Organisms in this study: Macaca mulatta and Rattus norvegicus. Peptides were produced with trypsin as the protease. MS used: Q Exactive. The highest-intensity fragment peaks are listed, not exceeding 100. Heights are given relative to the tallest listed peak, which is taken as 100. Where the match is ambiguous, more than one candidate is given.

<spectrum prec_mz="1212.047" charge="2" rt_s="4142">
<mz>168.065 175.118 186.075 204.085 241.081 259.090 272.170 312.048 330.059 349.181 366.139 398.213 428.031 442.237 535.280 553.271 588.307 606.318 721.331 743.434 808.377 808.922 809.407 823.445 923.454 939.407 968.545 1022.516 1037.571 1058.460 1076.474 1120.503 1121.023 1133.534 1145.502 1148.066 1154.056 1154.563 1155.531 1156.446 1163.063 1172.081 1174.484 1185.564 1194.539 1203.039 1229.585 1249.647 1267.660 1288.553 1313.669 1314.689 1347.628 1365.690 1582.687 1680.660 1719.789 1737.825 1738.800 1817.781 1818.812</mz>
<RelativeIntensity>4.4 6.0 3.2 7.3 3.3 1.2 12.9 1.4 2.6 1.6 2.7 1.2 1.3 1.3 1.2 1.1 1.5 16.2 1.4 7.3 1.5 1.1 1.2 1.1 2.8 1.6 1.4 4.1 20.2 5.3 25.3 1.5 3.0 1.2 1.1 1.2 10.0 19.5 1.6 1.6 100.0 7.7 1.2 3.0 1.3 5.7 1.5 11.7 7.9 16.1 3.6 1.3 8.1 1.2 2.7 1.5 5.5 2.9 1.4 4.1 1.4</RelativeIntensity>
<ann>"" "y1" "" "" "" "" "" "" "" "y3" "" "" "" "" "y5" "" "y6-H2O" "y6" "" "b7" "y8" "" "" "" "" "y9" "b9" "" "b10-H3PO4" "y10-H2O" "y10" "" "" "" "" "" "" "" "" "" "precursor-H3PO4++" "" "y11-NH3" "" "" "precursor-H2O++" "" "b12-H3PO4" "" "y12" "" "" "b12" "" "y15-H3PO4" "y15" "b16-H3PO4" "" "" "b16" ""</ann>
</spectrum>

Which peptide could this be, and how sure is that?
ILVSSSRPQS(+79.97)PDHMSDASVSSR
Confidence in the match: 0.90

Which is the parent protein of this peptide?
CRACD like (Cracdl, A0A8I6AQQ3, Rattus norvegicus), residues 207 to 228.